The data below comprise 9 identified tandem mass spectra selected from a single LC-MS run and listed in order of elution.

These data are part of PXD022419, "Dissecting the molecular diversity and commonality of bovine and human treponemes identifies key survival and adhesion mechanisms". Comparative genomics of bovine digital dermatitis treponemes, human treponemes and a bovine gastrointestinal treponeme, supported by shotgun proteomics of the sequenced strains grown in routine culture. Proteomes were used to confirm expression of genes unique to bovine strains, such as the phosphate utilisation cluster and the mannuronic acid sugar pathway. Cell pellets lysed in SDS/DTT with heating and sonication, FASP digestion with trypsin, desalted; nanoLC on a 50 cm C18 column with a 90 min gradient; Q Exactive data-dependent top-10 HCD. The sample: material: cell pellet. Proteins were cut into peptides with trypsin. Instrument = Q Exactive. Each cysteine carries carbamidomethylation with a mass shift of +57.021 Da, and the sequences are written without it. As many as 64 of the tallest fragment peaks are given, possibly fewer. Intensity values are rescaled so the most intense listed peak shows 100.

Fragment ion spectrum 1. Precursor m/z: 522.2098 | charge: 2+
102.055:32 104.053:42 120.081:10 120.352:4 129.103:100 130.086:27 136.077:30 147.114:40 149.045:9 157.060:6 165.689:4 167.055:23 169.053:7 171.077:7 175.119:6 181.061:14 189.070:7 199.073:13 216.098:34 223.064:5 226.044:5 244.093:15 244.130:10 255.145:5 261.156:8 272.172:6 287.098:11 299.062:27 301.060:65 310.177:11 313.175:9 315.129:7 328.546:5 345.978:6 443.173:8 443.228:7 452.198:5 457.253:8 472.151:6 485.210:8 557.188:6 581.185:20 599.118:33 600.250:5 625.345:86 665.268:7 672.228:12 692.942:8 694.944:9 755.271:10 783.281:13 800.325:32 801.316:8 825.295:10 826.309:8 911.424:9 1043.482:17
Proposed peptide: NEAEDAMNK plus a sodium ion in place of a proton (+21.982 Da), site not determined
Conf.: 90%
Precursor neutral mass: 1042.405 Da
Peak labels: y1 at 147.114, y2 at 261.156, y5 at 600.250, y7 at 800.325, b2 at 244.093, b3 at 315.129, b5 at 581.185, y1-H2O at 129.103, y1-NH3 at 130.086, y2-NH3 at 244.130, a2 at 216.098, imm(E) at 102.055, imm(M) at 104.053

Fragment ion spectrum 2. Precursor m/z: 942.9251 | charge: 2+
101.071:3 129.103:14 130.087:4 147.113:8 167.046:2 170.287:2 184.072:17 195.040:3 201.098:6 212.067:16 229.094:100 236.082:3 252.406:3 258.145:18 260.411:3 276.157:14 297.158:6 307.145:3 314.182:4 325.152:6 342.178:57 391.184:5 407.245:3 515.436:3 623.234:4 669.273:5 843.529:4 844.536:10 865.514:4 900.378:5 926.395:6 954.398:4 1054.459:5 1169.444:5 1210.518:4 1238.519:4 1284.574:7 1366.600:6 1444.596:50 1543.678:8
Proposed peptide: NNLVCTETGVQQQDEK with a sodium ion in place of a proton (+21.982 Da) (unlocalised)
Conf.: 90%
Precursor neutral mass: 1883.836 Da
Peak labels: y1 at 147.113, y2 at 276.157, y3 at 391.184, y11 at 1284.574, y12 at 1444.596, y13 at 1543.678, b2 at 229.094, b3 at 342.178, b8 at 954.398, b12 at 1366.600, y1-H2O at 129.103, y1-NH3 at 130.087, y2-H2O at 258.145, b2-NH3 at 212.067, b3-NH3 at 325.152, a2 at 201.098, a3 at 314.182, imm(Q) at 101.071

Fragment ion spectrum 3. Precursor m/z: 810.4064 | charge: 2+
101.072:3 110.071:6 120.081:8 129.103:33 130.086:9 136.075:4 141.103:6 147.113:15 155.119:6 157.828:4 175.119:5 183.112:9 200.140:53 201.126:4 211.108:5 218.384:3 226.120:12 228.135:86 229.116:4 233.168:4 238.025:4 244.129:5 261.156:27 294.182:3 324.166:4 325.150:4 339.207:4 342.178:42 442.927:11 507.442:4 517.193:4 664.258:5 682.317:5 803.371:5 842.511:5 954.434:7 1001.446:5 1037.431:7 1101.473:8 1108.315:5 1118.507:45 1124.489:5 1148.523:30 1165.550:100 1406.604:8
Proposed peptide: NLNIPNDSIDIQNK plus a sodium ion in place of a proton (+21.982 Da), site not determined
Conf.: 90%
Precursor neutral mass: 1618.798 Da
Peak labels: y1 at 147.113, y2 at 261.156, y10 at 1165.550, b2 at 228.135, b3 at 342.178, b7 at 803.371, b10 at 1118.507, y1-H2O at 129.103, y1-NH3 at 130.086, y2-NH3 at 244.129, y10-NH3 at 1148.523, b2-NH3 at 211.108, b3-H2O at 324.166, b3-NH3 at 325.150, a2 at 200.140, int SI-H2O at 183.112, int SI at 201.126, int PND[Cation:Na]SID at 664.258, imm(Q) at 101.072

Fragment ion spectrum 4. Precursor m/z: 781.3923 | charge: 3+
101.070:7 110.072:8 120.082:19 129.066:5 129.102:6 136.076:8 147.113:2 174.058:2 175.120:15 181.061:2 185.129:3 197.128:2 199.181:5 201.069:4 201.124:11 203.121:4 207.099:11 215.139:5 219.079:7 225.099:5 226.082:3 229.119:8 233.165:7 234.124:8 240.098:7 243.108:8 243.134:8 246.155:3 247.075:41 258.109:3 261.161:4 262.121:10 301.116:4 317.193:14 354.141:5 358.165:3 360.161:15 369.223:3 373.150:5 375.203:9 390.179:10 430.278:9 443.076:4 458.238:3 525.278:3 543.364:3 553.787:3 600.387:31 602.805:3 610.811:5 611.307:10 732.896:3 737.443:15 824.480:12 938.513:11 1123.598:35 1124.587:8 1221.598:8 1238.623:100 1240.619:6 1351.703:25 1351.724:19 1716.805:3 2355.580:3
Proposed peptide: MDLEQNFIIN[Deamidated]GQNSHGLIAAR
Conf.: 95%
PTMs: deamidation on N10
Precursor mass error: +2.8 ppm
Precursor neutral mass: 2341.155 Da
Peak labels: y1 at 175.120, y2 at 246.155, y3 at 317.193, y4 at 430.278, y5 at 543.364, y6 at 600.387, y7 at 737.443, y7²⁺ at 369.223, y8 at 824.480, y9 at 938.513, y11 at 1123.598, y12 at 1238.623, y13 at 1351.703, y14²⁺ at 732.896, b2 at 247.075, b3 at 360.161, y10-NH3²⁺ at 525.278, y11-NH3²⁺ at 553.787, y12-NH3 at 1221.598, y12-H2O²⁺ at 610.811, y12-NH3²⁺ at 611.307, a2 at 219.079, int IA at 185.129, int DL-CO at 201.124, int LE-CO at 215.139, int SH at 225.099, int DL at 229.119, int FI-CO at 233.165, int NF-CO at 234.124, int EQ-H2O at 240.098, int QN at 243.108, int LE at 243.134, int EQ at 258.109, int FI at 261.161, int NF at 262.121, int N[Deamidated]GQ at 301.116, int NFI at 375.203, int QNF at 390.179, imm(Q) at 101.070, imm(H) at 110.072, imm(F) at 120.082

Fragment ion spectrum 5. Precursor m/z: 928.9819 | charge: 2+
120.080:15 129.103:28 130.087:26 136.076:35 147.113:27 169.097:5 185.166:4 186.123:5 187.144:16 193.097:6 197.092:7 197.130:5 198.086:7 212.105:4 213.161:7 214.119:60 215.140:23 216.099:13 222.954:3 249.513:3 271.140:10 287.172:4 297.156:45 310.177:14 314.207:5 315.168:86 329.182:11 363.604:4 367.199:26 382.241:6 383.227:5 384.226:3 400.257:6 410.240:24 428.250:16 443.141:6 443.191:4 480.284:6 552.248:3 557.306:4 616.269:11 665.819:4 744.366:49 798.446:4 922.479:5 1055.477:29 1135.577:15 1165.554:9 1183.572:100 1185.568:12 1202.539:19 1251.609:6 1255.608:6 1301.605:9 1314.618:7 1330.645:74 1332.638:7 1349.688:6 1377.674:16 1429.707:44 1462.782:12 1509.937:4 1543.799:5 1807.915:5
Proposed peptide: VNTLVFPNLDAGNIGYK with a sodium ion in place of a proton (+21.982 Da); the site is not settled
Conf.: 90%
Precursor neutral mass: 1855.949 Da
Peak labels: y1 at 147.113, y2 at 310.177, y3 at 367.199, y4 at 480.284, y11 at 1183.572, y12 at 1330.645, y12²⁺ at 665.819, y13 at 1429.707, b2 at 214.119, b3 at 315.168, b4 at 428.250, b10 at 1135.577, b13 at 1377.674, y1-H2O at 129.103, y1-NH3 at 130.087, y11-H2O at 1165.554, b2-NH3 at 197.092, b3-H2O at 297.156, b4-H2O at 410.240, a2 at 186.123, a3 at 287.172, a4 at 400.257, a13 at 1349.688, int LV-CO at 185.166, int TL-CO at 187.144, int TL-H2O at 197.130, int NT-H2O at 198.086, int PN at 212.105, int LV at 213.161, int TL at 215.140, int NT at 216.099, int TLV at 314.207, int NTL at 329.182, imm(F) at 120.080, imm(Y) at 136.076

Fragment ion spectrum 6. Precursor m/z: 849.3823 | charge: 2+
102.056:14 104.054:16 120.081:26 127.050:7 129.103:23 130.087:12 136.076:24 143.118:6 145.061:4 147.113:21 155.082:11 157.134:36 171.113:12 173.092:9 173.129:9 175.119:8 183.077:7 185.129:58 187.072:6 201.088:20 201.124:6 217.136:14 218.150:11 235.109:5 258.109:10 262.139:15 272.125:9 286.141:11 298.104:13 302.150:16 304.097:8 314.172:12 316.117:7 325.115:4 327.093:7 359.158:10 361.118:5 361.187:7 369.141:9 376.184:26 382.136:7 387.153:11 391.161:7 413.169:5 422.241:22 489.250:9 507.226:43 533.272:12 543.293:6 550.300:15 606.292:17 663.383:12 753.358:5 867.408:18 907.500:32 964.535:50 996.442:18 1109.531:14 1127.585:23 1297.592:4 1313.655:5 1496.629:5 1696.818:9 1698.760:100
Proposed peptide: IGDN[Deamidated]GMLENFVMNDK
Conf.: 99%
PTMs: deamidation on N4
Precursor mass error: +3.8 ppm
Precursor neutral mass: 1696.750 Da
Peak labels: y1 at 147.113, y2 at 262.139, y3 at 376.184, y4 at 507.226, y5 at 606.292, y6 at 753.358, y7 at 867.408, y8 at 996.442, y9 at 1109.531, y11 at 1297.592, b2 at 171.113, b3 at 286.141, y1-H2O at 129.103, y1-NH3 at 130.087, y3-NH3 at 359.158, a2 at 143.118, int N[Deamidated]GM at 304.097, int MND at 361.118, int NFV at 361.187, int ENF at 391.161, imm(E) at 102.056, imm(M) at 104.054, imm(F) at 120.081

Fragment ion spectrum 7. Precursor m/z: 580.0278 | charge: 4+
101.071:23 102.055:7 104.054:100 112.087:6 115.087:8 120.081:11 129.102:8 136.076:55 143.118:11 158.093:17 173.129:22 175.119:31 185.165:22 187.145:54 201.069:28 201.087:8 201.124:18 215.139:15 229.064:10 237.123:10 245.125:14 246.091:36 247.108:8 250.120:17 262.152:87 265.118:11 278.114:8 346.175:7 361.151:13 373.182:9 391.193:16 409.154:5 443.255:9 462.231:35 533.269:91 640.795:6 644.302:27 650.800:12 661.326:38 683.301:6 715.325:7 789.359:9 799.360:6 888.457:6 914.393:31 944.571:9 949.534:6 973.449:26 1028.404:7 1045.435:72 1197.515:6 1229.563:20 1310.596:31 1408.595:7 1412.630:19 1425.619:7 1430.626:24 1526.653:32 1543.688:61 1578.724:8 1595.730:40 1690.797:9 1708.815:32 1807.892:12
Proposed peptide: MNYTVIGLDIAAENLQAAESR with a calcium ion in place of two protons (+37.947 Da) (unlocalised)
Conf.: 90%
Precursor neutral mass: 2316.082 Da
Peak labels: y1 at 175.119, y2 at 262.152, y3 at 391.193, y4 at 462.231, y5 at 533.269, y6 at 661.326, y8 at 888.457, y11 at 1197.515, y12 at 1310.596, y13 at 1425.619, y15 at 1595.730, y16 at 1708.815, y17 at 1807.892, b2 at 246.091, b3 at 409.154, b14 at 1543.688, y1-NH3 at 158.093, y2-NH3 at 245.125, y3-H2O at 373.182, y6-NH3 at 644.302, y13-NH3 at 1408.595, y15-NH3 at 1578.724, y15-H2O²⁺ at 789.359, y16-H2O at 1690.797, b2-NH3 at 229.064, b14-NH3 at 1526.653, int TV-CO at 173.129, int AE at 201.087, int TV at 201.124, int YT-CO at 237.123, int YT-H2O at 247.108, int NY-CO at 250.120, int YT at 265.118, int NY at 278.114, imm(Q) at 101.071, imm(E) at 102.055, imm(M) at 104.054, imm(R-NH3) at 112.087, imm(Y) at 136.076

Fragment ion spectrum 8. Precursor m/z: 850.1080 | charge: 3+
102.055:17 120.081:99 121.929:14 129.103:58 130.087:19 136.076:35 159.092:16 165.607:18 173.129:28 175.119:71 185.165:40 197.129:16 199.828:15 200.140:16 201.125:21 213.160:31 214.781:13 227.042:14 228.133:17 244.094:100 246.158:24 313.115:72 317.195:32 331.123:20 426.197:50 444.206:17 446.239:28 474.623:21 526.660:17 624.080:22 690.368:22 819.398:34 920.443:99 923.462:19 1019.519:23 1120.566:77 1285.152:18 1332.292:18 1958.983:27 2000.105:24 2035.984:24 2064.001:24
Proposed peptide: NESLIVNLGSETGITVTEMLEAAR via the M+1 peak
Conf.: 98%
PTMs: none
Precursor neutral mass: 2547.302 Da (M+1 peak)
Peak labels: y1 at 175.119, y2 at 246.158, y3 at 317.195, y4 at 446.239, y6 at 690.368, y7 at 819.398, y8 at 920.443, y9 at 1019.519, y10 at 1120.566, b2 at 244.094, b3 at 331.123, b4 at 444.206, b3-H2O at 313.115, b4-H2O at 426.197, int SL-CO at 173.129, int IV-CO at 185.165, int NL-CO at 200.140, int SL at 201.125, int IV at 213.160, int NL at 228.133, imm(E) at 102.055

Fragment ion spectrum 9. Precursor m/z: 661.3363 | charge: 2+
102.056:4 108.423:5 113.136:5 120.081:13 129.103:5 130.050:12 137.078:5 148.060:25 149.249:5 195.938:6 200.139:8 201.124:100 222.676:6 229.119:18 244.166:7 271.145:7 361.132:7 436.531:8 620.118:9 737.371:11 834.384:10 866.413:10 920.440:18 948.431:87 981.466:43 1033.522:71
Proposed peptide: DILNEINNLIE plus a sodium ion in place of a proton (+21.982 Da), site not determined
Conf.: 90%
Precursor neutral mass: 1320.658 Da
Peak labels: y1 at 148.060, y7 at 866.413, b2 at 229.119, b7 at 834.384, b8 at 948.431, y1-H2O at 130.050, a2 at 201.124, a8 at 920.440